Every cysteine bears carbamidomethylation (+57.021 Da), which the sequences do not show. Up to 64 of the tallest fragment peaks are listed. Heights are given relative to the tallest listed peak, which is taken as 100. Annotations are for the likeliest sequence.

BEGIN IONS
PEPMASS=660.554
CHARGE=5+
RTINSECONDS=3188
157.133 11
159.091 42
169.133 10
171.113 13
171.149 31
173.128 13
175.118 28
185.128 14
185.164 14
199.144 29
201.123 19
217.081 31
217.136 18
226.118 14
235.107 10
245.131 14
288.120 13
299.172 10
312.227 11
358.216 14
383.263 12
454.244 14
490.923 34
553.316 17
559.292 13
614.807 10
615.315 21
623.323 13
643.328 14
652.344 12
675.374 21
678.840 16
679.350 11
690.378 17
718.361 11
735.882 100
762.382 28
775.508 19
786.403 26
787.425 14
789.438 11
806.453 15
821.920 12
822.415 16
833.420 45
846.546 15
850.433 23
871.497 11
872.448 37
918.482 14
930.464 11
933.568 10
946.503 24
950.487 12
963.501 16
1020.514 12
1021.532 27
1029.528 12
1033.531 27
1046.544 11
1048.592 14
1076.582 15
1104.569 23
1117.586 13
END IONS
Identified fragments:
175.118  y1
553.316  y4
690.378  y5
789.438  y6
918.482  y7
1046.544  y8
1117.586  y9
559.292  y9^2
623.323  y10^2
735.882  y12^2
490.923  y12^3
786.403  y13^2
821.920  y14^2
872.448  y15^2
950.487  y17^2
1029.528  y19^2
199.144  b2
312.227  b3
383.263  b4
675.374  b6
871.497  b8
614.807  y10-NH3^2
678.840  y11-NH3^2
1020.514  y19-H2O^2
171.149  a2
157.133  int(IA-CO)
171.113  int(IG)
173.128  int(VT-CO)
185.128  int(IA)
201.123  int(VT)
226.118  int(PQ)
235.107  int(AY)
454.244  int(PVWA)
159.091  imm. W
822.415  y14^2 iso1
Call: VVIAYEPVWAIGTGVTATPQQAQEVHHQLR [0.99]
Modifications: none; Chemical formula: C149H232N42O43; Explained intensity: 57%; Cleavages seen: 19 of 29; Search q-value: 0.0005; Neutral mass: 3297.734 Da; Order not shown by the fragments: Y5-E6, P7-V8, W9-I11, G12-T13, G14-V15, P19-Q20, H27-L29

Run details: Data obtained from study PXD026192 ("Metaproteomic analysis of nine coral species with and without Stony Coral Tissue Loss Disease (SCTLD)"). Metaproteomic survey of the coral holobiont in nine reef-building coral species sampled as apparently healthy colonies or colonies with Stony Coral Tissue Loss Disease (SCTLD), to find molecular traits of disease progression shared across species. The runs here cover six species. Recorded for this sample: organism: Meandrina meandrites; material: coral nubbin (tissue with skeleton). Proteins were cut into peptides with trypsin. Source instrument: Orbitrap Fusion Lumos.